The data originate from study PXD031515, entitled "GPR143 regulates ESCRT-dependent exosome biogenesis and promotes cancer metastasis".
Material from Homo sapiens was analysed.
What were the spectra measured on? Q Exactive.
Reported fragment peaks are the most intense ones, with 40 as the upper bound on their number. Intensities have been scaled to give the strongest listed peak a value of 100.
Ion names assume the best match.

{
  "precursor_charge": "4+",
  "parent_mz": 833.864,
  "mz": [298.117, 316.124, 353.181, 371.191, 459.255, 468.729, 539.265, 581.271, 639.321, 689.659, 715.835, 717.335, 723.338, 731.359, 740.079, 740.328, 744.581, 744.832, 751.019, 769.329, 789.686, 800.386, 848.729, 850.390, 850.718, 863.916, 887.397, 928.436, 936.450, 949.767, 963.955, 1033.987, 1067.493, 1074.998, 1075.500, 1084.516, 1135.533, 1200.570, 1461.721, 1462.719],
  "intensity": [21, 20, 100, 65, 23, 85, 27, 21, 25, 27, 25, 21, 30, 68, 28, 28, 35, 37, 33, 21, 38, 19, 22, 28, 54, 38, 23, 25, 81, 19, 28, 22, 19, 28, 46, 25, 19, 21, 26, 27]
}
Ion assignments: none made
Sequence: no confident match